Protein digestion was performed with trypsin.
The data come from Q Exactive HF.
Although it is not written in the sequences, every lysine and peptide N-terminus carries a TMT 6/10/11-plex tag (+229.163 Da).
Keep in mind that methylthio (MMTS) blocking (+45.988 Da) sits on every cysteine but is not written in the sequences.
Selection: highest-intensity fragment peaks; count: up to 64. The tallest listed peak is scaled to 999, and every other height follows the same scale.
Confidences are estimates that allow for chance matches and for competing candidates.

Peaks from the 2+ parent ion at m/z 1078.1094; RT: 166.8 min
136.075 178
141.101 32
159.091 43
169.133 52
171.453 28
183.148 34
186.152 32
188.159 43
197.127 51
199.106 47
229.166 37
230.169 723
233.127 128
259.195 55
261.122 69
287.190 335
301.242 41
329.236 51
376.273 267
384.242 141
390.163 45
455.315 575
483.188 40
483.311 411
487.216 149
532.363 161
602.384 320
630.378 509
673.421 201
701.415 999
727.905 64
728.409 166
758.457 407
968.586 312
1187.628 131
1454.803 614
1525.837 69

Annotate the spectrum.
{"y1": 376.27, "y3": 532.36, "y5": 758.46, "y7": 968.59, "y11": 1454.80, "y11²⁺": 727.91, "y12": 1525.84, "b1": 287.19, "b2": 384.24, "b3": 483.31, "b4": 630.38, "b5": 701.42, "b9": 1187.63, "a1": 259.20, "a3": 455.32, "a4": 602.38, "a5": 673.42, "internal-PV-CO": 169.13, "internal-PV": 197.13, "internal-PY-CO": 233.13, "internal-PY": 261.12, "internal-PYE": 390.16, "internal-PPYE": 487.22, "Y immonium": 136.08, "intact tag": 230.17}

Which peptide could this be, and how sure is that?
GPVFAPPYEPLPEGVK (near certain, 99%)

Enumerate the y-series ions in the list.
y1, y3, y5, y7, y11 and y12.

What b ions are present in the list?
b1, b2, b3, b4, b5 and b9.

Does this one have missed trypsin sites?
It has none.